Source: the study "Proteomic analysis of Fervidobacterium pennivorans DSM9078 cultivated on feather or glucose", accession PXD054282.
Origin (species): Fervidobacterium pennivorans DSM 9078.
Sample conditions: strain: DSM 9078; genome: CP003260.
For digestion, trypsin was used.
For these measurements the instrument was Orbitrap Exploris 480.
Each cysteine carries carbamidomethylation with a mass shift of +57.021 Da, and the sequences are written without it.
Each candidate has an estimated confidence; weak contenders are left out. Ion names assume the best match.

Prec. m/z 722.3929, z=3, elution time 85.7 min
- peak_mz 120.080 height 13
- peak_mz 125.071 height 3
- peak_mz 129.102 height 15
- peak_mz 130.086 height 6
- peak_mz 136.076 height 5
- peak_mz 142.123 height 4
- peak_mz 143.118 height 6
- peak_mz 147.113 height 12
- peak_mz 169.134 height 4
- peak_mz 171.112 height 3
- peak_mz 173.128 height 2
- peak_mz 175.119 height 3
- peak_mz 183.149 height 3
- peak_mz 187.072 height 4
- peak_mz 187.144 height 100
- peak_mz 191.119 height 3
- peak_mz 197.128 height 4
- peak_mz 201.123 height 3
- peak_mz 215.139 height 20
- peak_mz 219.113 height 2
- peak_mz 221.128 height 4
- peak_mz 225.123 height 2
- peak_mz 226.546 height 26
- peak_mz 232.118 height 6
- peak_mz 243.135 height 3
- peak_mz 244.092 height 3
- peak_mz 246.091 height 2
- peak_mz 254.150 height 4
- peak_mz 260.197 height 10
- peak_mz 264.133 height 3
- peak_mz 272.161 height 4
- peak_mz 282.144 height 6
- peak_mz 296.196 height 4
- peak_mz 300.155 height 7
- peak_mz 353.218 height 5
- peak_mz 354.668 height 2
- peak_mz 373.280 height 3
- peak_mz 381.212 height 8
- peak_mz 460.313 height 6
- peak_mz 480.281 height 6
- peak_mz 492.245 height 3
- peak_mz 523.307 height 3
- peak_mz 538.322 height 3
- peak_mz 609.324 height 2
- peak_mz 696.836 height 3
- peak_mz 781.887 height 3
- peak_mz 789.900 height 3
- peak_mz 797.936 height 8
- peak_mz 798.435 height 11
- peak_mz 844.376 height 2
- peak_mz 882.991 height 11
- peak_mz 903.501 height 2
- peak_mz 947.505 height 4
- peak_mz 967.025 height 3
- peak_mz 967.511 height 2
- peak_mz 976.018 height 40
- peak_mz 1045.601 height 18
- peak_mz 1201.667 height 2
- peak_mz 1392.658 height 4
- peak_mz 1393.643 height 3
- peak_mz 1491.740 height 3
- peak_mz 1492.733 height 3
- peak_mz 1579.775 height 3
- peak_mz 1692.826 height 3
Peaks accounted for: 187.144 -> y3^2, 976.018 -> y18^2, 215.139 -> b2, 129.102 -> y1-H2O, 147.113 -> y1, 882.991 -> y16^2, 798.435 -> y14^2 iso1, 260.197 -> y2, 797.936 -> y14^2, 300.155 -> int. IGE, 130.086 -> y1-NH3, 282.144 -> int. IGE-H2O, 460.313 -> y4, 143.118 -> int. IG-CO, 136.076 -> imm(Y), 947.505 -> y17^2, 197.128 -> b2-H2O, 187.072 -> int. GE, 254.150 -> b3-H2O, 272.161 -> b3, 373.280 -> y3, 244.092 -> int. GEG, 201.123 -> int. LS, 171.112 -> int. IG, 967.511 -> y18-NH3^2, 173.128 -> int. LS-CO
ID: TIGEGLSMGERYQLAVSLLK - probable, 90%
Modifications: none; Molecular formula: C95H161N25O30S; Precursor error: +0.3 ppm; Explained intensity: 63%; Precursor neutral mass: 2164.157 Da; Order taken from the database: T1-I2, G5-L6, S7-V16